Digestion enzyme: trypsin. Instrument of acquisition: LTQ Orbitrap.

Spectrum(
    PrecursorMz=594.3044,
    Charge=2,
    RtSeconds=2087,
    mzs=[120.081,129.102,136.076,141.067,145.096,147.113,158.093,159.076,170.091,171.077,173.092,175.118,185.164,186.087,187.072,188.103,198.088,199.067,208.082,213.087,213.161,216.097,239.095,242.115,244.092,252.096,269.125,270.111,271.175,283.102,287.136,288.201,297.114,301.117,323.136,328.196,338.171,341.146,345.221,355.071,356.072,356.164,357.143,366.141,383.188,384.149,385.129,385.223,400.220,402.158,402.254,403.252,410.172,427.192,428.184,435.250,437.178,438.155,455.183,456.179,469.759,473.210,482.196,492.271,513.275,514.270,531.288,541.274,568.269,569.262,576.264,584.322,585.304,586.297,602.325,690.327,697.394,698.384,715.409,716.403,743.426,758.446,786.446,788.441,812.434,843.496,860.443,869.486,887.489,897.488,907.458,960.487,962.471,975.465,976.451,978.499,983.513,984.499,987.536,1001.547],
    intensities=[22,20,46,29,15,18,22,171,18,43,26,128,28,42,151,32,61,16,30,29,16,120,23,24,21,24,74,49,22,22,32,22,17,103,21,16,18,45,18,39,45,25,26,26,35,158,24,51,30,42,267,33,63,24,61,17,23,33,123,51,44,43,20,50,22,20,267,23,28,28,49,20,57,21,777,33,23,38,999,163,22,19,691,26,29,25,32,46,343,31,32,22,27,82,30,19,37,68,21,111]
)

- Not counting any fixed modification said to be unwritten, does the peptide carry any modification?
  Modifications to report: none.

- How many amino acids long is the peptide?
  The peptide is 12 residues long.

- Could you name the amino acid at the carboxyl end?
  R, arginine.

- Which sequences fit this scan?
  #1 DANTALAEGGLR, near certain, 99%

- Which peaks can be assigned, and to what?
  TA-CO internal at 145.10, y_1-NH3 at 158.09, a_2 at 159.08, TA internal at 173.09, y_1 at 175.12, AN internal at 186.09, b_2 at 187.07, NT-CO internal at 188.10, NT-H2O internal at 198.09, NT internal at 216.10, EGG internal at 244.09, ANT-H2O internal at 269.13, y_2-NH3 at 271.18, b_3-H2O at 283.10, ANT internal at 287.14, y_2 at 288.20, b_3 at 301.12, y_3-NH3 at 328.20, y_3 at 345.22, b_4-H2O at 384.15, b_4-NH3 at 385.13, y_4-NH3 at 385.22, NTAL internal at 400.22, b_4 at 402.16, y_4 at 402.25, y_9-H2O²⁺ at 435.25, b_5-H2O at 455.18, b_5-NH3 at 456.18, y_10-H2O²⁺ at 492.27, y_5-H2O at 513.28, y_5-NH3 at 514.27, y_5 at 531.29, b_6-H2O at 568.27, b_6-NH3 at 569.26, y_6-H2O at 584.32, p-H2O²⁺ at 585.30, y_6 at 602.33, y_7-H2O at 697.39, y_7-NH3 at 698.38, y_7 at 715.41, y_8 at 786.45, y_9-H2O at 869.49, y_9 at 887.49, y_10-H2O at 983.51, y_10-NH3 at 984.50, y_10 at 1001.55

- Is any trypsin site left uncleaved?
  None.

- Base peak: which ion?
  m/z 715.409: y_7, the last 7 residues (LAEGGLR), charge 1+.

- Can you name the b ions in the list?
  b2, b3 and b4.

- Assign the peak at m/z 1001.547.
  Ion y_10 is the peak at m/z 1001.547: the last 10 residues (NTALAEGGLR), charge 1+.